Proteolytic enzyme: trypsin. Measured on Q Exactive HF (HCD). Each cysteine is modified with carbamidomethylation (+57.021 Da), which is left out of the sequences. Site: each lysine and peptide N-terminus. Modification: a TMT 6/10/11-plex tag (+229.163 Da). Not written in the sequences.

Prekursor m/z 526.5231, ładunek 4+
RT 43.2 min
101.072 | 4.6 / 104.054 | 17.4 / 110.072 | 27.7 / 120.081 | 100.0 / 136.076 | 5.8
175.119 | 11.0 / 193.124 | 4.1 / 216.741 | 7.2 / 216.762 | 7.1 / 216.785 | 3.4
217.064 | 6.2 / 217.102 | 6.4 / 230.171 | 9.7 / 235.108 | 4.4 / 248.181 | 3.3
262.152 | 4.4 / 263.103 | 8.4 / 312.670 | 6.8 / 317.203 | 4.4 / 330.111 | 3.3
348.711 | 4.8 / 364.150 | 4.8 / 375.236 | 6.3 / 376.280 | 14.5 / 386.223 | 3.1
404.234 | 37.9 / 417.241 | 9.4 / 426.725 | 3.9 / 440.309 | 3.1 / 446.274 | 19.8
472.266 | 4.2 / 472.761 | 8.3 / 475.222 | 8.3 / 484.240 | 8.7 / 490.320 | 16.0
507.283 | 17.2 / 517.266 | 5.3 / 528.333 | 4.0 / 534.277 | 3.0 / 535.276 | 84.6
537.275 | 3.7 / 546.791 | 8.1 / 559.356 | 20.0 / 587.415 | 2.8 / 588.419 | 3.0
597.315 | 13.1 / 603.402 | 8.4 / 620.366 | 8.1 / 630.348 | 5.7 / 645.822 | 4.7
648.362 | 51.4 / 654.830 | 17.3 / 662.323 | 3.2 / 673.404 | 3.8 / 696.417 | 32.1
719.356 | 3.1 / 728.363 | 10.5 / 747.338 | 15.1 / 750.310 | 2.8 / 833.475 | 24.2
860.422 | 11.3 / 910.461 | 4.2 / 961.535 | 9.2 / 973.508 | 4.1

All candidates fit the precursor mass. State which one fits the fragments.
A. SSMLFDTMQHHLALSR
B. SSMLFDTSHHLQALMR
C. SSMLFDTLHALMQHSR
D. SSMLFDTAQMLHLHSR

Answer: A

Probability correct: 99%
Annotated peaks:
175.119,y1
262.152,y2
375.236,y3
446.274,y4
559.356,y5
696.417,y6
348.711,y6²⁺
833.475,y7
417.241,y7²⁺
961.535,y8
546.791,y9²⁺
597.315,y10²⁺
654.830,y11²⁺
728.363,y12²⁺
317.203,b1
404.234,b2
535.276,b3
648.362,b4
910.461,b6
472.266,y8-H2O²⁺
472.761,y8-NH3²⁺
645.822,y11-H2O²⁺
719.356,y12-H2O²⁺
386.223,b2-H2O
517.266,b3-H2O
630.348,b4-H2O
507.283,a3
620.366,a4
235.108,internal FD-CO
263.103,internal FD
364.150,internal FDT
101.072,imm. Q
104.054,imm. M
110.072,imm. H
120.081,imm. F
230.171,intact tag